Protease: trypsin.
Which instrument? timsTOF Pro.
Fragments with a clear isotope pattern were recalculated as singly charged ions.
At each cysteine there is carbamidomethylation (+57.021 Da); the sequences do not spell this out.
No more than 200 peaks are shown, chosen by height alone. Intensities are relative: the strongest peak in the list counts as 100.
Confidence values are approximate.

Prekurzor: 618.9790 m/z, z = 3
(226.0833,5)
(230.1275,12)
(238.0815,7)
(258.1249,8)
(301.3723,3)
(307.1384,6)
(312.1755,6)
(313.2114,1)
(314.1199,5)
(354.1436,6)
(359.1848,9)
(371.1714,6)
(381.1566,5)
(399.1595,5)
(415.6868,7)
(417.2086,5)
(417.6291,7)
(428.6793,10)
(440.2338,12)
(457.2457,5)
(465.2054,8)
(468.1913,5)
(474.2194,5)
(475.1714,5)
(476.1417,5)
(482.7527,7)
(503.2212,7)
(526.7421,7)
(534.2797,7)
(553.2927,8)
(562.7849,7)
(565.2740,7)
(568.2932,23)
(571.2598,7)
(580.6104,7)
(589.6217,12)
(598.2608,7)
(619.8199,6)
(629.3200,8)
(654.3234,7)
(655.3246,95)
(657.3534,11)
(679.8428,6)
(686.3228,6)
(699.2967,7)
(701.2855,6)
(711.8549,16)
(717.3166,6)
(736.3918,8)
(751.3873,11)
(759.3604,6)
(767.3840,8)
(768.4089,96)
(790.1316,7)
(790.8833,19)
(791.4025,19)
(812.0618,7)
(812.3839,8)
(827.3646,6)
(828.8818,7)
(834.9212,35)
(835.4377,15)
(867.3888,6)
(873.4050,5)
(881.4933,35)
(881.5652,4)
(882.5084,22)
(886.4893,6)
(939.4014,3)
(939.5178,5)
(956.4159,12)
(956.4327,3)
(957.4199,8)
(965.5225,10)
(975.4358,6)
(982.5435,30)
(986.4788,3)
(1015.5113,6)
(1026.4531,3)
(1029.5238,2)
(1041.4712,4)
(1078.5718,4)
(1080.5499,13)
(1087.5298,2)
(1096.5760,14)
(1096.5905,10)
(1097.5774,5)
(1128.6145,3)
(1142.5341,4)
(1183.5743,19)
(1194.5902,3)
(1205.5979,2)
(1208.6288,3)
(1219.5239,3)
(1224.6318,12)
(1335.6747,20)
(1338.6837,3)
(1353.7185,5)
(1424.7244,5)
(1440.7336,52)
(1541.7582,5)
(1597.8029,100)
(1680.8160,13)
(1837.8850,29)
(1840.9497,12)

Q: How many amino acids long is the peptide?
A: Its length is 16 residues.

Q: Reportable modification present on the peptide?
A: None.

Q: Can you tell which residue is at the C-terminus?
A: R (arginine).

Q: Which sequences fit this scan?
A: WASASQQNTLLSQQHR
Confidence in the match: 99%
Could also be: none close

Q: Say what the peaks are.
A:
mz,ion
312.1755,y2 +HR
440.2338,y3 +Q
568.2932,y4 +Q
655.3246,y5 +S
768.4089,y6 +L
881.4933,y7 +L
982.5435,y8 +T
1096.5905,y9 +N
1224.6318,y10 +Q
1597.8029,y14
834.9212,y15(2+) +A
258.1249,b2 +WA
503.2212,b5 +SAS
1087.5298,b10
1680.8160,b15
751.3873,y6-NH3
965.5225,y8-NH3
1078.5718,y9-H2O
1335.6747,y11-NH3
711.8549,y12-NH3(2+)
790.8833,y14-NH3(2+)
956.4159,b9-H2O
1183.5743,b11-NH3
230.1275,a2
957.4199,b9-H2O isotope

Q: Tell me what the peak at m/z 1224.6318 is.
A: The signal at m/z 1224.6318 corresponds to y10, namely the last 10 residues (QNTLLSQQHR), charge 1+.

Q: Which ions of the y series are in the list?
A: y2, y3, y4, y5, y6, y7, y8, y9, y10, y14 and y15.

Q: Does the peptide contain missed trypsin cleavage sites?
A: None present.

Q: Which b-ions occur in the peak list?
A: b2, b5, b10 and b15.